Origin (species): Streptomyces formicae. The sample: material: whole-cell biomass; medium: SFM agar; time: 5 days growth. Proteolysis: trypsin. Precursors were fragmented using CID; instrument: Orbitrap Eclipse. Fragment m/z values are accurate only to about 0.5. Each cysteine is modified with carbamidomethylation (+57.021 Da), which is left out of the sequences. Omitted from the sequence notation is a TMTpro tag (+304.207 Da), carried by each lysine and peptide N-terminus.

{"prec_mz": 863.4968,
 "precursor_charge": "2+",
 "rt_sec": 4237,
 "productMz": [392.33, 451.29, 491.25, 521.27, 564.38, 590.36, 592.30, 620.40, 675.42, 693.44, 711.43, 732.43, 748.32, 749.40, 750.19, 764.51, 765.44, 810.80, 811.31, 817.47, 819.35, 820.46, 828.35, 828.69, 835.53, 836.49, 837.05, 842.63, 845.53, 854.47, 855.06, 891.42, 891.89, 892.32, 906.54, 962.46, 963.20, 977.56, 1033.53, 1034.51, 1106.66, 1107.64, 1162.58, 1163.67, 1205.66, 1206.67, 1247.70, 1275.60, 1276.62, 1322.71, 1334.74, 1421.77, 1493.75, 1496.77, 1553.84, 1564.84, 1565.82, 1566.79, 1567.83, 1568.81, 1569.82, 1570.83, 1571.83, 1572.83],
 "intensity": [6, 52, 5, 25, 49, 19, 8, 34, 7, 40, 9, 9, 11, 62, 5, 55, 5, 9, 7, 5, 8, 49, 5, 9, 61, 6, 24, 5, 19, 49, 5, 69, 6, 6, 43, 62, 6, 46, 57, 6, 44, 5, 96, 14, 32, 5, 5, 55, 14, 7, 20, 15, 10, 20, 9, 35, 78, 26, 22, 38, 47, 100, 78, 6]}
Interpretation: SEVEAAAAELK [secure]
Chemical formula: C63[13C]14H130N14[15N]4O25
Monoisotopic mass: 1724.9806 Da
Precursor error: -0.9 ppm
Bond coverage: 10 of 10
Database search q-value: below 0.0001
Fragment matches: 392.33 = b_1, 451.29 = y_1, 521.27 = b_2, 564.38 = y_2, 592.30 = a_3, 620.40 = b_3, 675.42 = y_3-18, 693.44 = y_3, 749.40 = b_4, 764.51 = y_4, 765.44 = y_4+i, 817.47 = y_5-18, 820.46 = b_5, 835.53 = y_5, 836.49 = y_5+i, 854.47 = precursor-18^2, 891.42 = b_6, 906.54 = y_6, 962.46 = b_7, 977.56 = y_7, 1033.53 = b_8, 1034.51 = b_8+i, 1106.66 = y_8, 1107.64 = y_8+i, 1162.58 = b_9, 1163.67 = b_9+i, 1205.66 = y_9, 1206.67 = y_9+i, 1247.70 = a_10, 1275.60 = b_10, 1276.62 = b_10+i, 1334.74 = y_10